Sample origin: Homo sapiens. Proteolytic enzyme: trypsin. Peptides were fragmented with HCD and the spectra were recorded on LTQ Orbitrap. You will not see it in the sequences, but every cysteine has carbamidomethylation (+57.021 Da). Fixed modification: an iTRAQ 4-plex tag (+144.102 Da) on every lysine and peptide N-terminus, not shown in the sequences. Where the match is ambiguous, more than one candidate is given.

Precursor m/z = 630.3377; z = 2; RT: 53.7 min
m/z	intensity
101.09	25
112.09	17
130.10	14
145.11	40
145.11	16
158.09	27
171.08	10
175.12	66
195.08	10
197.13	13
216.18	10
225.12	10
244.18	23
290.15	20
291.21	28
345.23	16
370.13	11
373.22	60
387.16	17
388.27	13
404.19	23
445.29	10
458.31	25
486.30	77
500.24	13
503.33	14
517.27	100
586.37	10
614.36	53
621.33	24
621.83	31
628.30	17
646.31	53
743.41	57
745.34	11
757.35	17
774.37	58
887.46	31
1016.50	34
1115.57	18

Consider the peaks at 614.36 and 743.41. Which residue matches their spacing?
The gap equals 129.05 and corresponds to glutamate (E), which has a residue mass of 129.04.

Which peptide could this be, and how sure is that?
VELQELNDR
Estimated probability: 99%

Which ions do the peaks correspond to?
517.27 y4; 486.30 b3; 175.12 y1; 373.22 b2; 774.37 y6; 743.41 b5; 614.36 b4; 646.31 y5; 145.11 tag ion; 1016.50 y8; 887.46 y7; 621.83 p-NH3++; 158.09 y1-NH3; 458.31 a3; 621.33 p-H2O++; 404.19 y3; 244.18 b1; 290.15 y2; 757.35 y6-NH3; 387.16 y3-NH3; 628.30 y5-H2O; 112.09 imm R-NH3; 345.23 a2; 500.24 y4-NH3; 216.18 a1; 586.37 a4

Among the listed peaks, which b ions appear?
b1, b2, b3, b4 and b5.

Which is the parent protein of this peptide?
Vimentin (VIM, P08670), residues 105 to 113 (other genes whose proteins hold it: 1).

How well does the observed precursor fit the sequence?
By calculation the m/z is 630.3392, which means an error of -2.4 ppm.